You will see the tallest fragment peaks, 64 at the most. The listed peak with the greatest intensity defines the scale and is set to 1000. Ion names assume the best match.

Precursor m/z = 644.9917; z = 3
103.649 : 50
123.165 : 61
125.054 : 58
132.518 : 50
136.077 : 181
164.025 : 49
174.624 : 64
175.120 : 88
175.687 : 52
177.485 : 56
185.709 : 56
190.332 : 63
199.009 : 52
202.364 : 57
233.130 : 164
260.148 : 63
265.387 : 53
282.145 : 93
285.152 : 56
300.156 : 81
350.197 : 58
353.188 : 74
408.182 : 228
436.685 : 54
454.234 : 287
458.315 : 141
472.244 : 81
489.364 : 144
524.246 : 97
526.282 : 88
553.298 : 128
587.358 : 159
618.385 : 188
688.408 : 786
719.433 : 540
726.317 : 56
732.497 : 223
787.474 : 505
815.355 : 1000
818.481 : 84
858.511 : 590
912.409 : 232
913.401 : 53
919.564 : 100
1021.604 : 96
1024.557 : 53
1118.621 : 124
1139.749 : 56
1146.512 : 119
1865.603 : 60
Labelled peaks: 175.120 -> y1+ +R, 458.315 -> y4+ +AIV, 587.358 -> y5+ +E, 688.408 -> y6+ +T, 787.474 -> y7+ +V, 858.511 -> y8+ +A, 1118.621 -> y10+ +PY, 526.282 -> b5+, 815.355 -> b7+ +C(+71.04)D, 408.182 -> b7++, 912.409 -> b8+ +P, 1146.512 -> b10+ +YA, 136.077 -> imm Y
Candidate peptides:
1. RPSANC(+71.04)DPYAVTEAIVR	0.99
PTMs: propionamide on C6 | Calculated mass: 1931.9523 Da | Mass error: +0.5 ppm | Explained intensity: 54% | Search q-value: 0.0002 | Measured neutral mass: 1931.953 Da | Order taken from the database: R1-N5, C6-D7, A14-V16

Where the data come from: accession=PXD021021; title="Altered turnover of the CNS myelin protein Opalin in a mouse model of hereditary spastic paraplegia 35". The sample was obtained from Mus musculus. Sample details: material: brain myelin; mixed conditions: wild type and FA2H knockout at 6, 13 and 17 months. Proteins were digested with trypsin. The peptides were measured on LTQ Orbitrap Velos. Fragment peaks have been charge-reduced to 1+ wherever their charge could be determined.